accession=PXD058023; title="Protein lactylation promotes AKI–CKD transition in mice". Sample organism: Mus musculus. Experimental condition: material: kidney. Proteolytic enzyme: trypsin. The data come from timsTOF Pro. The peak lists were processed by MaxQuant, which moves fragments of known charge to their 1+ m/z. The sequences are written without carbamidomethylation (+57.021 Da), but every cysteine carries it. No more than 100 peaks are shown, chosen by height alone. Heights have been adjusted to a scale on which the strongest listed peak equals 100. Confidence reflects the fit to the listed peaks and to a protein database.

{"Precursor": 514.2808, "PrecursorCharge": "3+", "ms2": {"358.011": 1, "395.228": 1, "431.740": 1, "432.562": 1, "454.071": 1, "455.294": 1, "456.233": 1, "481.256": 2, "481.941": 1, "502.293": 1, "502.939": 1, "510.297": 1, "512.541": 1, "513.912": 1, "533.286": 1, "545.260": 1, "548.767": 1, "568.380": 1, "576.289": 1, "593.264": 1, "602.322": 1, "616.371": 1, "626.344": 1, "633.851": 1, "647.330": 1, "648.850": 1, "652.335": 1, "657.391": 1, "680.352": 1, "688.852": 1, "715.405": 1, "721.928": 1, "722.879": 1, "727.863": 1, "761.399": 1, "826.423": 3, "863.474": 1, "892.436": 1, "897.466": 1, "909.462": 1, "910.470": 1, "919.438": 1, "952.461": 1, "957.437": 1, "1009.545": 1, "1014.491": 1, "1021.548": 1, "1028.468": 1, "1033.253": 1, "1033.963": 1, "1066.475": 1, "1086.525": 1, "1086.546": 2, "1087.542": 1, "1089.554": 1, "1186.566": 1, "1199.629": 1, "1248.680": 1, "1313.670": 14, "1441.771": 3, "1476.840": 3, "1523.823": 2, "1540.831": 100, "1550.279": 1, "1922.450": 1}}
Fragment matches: 395.228 y3, 826.423 y6, 1086.546 y8, 1199.629 y9, 1313.670 y10, 1441.771 y11, 455.294 b4, 568.380 b5, 1009.545 b8, 909.462 y7-CH4SO, 1540.831 prec, 910.470 y7-CH4SO M+1, 1087.542 y8 M+1
Sequence: VKNILM(ox)FFHFTK
Estimated confidence: 90%
Alternatives: none found
Chemical formula: C75H113N17O16S; Calculated monoisotopic mass: 1539.8272 Da; Precursor mass error: -4.3 ppm; Intensity explained: 80%; Bond coverage: 8 of 11; Observed mass: 1539.821 Da; Order not shown by the fragments: F10-K12